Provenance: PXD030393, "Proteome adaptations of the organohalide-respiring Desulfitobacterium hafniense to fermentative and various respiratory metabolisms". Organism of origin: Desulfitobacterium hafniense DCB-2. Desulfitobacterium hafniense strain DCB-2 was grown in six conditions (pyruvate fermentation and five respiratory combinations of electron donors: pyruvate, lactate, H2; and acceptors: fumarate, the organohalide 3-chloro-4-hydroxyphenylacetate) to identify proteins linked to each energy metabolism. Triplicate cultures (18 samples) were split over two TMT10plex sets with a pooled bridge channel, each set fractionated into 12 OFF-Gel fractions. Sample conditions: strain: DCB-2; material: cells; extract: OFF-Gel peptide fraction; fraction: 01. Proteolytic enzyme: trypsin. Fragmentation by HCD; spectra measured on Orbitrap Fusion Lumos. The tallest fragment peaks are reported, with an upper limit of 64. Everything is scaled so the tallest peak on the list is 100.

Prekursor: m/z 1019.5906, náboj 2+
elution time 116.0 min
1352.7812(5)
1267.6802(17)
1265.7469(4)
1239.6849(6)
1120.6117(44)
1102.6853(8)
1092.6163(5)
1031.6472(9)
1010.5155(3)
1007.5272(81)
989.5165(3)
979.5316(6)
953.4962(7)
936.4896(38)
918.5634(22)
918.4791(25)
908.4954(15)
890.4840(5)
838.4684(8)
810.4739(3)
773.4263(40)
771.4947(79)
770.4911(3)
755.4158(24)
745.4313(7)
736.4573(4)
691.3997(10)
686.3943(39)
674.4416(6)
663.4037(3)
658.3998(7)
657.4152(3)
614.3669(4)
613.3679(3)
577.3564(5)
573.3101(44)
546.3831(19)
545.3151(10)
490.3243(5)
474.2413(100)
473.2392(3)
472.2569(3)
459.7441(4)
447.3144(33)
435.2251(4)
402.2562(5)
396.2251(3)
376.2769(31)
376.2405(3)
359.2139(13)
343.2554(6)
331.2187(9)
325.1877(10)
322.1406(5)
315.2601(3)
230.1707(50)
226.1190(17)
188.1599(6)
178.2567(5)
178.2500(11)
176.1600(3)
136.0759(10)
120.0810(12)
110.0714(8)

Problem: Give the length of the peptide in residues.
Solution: Number of residues: 14.

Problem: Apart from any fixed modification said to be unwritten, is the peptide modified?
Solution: Yes, the peptide carries a TMT 6/10/11-plex tag on the N-terminus and a TMT 6/10/11-plex tag on K14.

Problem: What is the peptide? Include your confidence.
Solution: (tmt)-EDVLSYALFPQVAK(tmt)
Conf.: 0.99

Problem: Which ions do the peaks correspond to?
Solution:
474.24: b2
1007.53: b7
771.49: y5
230.17: cleaved tag
1120.61: b8
573.31: b3
773.43: b5
686.39: b4
936.49: b6
447.31: y2
376.28: y1
918.48: b6-H2O
755.42: b5-H2O
918.56: y6
546.38: y3
1267.68: b9
226.12: int. PQ
908.50: a6
359.21: b1
120.08: imm(F)
545.32: a3
325.19: int. PQV
136.08: imm(Y)
1031.65: y7
331.22: a1
1102.69: y8
658.40: a4
745.43: a5
979.53: a7
1239.68: a9
674.44: y4
322.14: int. SYA
1092.62: a8
1352.78: y10
1265.75: y9
435.23: int. LSYA
396.23: int. PQVA
657.42: y4-NH3
989.52: b7-H2O
472.26: int. FPQV

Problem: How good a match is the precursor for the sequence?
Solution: The m/z should be 1019.5849 in theory, so the error is +5.6 ppm.

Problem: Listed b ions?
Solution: b1, b2, b3, b4, b5, b6, b7, b8 and b9.